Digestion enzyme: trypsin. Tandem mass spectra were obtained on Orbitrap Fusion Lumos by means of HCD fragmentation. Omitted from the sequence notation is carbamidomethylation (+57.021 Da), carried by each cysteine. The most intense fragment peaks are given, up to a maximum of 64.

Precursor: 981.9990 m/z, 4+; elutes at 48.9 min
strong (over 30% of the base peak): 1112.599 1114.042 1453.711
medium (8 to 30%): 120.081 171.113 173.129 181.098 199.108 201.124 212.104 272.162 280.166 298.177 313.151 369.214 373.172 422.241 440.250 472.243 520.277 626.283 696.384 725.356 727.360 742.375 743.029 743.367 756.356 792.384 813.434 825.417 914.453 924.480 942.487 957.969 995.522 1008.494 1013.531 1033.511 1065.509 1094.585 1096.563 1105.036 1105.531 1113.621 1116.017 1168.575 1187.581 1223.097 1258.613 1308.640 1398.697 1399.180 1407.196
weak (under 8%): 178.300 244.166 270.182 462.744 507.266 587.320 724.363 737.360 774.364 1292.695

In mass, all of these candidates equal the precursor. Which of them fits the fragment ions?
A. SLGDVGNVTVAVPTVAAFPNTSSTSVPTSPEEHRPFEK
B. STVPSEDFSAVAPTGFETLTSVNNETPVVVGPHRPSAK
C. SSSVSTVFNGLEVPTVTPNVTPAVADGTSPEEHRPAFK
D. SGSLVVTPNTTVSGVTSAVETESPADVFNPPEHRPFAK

The answer is SLGDVGNVTVAVPTVAAFPNTSSTSVPTSPEEHRPFEK, option A. Matched b and y ions stand at 22 for A, 1 for B, 3 for C and 1 for D.

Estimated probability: 99%
Fragment ions: y_4 (520.277), y_6 (813.434), y_9 (1168.575), y_12 (1453.711), y_12^2 (727.360), y_16^2 (914.453), y_17^2 (957.969), y_18^2 (1008.494), y_19^2 (1065.509), y_20^2 (1114.042), y_20^3 (743.029), y_21^2 (1187.581), y_22^2 (1223.097), y_23^2 (1258.613), y_26^2 (1407.196), b_2 (201.124), b_4 (373.172), b_5 (472.243), b_8 (742.375), b_10 (942.487), b_11 (1013.531), b_12 (1112.599), y_7-18^2 (462.744), y_20-18^2 (1105.036), y_20-17^2 (1105.531), y_26-17^2 (1398.697), b_7-17 (626.283), b_8-18 (724.363), b_8-17 (725.356), b_9-18 (825.417), b_10-18 (924.480), b_11-18 (995.522), b_12-18 (1094.585), b_14-18 (1292.695), a_2 (173.129), internal-LG (171.113), internal-PT-18 (181.098), internal-PT (199.108), internal-PN (212.104), internal-VAV (270.182), internal-TVA (272.162), internal-VPT-18 (280.166), internal-VPT (298.177), internal-PNT (313.151), internal-AVPT (369.214), internal-PTVAA (440.250), internal-PTVAAF (587.320), immonium F (120.081), y_20^3 M+1 (743.367)